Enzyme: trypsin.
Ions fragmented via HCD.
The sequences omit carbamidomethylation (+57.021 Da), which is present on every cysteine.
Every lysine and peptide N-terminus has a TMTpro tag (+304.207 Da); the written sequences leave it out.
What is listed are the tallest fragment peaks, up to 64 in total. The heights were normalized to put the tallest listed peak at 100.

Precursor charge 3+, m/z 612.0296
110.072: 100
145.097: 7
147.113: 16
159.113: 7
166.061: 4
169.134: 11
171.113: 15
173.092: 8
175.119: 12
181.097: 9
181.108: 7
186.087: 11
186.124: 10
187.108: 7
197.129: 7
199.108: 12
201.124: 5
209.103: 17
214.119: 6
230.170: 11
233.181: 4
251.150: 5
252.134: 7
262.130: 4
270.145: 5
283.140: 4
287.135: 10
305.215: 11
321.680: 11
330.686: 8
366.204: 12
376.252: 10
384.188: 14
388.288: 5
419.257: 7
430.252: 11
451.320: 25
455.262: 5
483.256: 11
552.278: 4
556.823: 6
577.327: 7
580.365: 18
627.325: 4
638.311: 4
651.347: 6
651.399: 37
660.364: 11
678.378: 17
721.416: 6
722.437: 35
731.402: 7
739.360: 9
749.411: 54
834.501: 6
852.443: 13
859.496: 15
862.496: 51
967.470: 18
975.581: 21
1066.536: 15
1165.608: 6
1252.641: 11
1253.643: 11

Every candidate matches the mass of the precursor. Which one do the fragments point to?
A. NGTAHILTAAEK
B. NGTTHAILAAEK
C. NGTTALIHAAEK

The answer is C, NGTTALIHAAEK.

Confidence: secure, 99%
Assigned peaks: y1+ at 451.320, y2+ at 580.365, y3+ at 651.399, y4+ at 722.437, y5+ at 859.496, y5++ at 430.252, b1+ at 419.257, b3+ at 577.327, b4+ at 678.378, b5+ at 749.411, b6+ at 862.496, b7+ at 975.581, b8++ at 556.823, b4-H2O+ at 660.364, b5-H2O+ at 731.402, a5+ at 721.416, a6+ at 834.501, int TA-CO at 145.097, int TA at 173.092, int HA-CO at 181.108, int HA at 209.103, int IH at 251.150, imm H at 110.072, cleaved tag at 305.215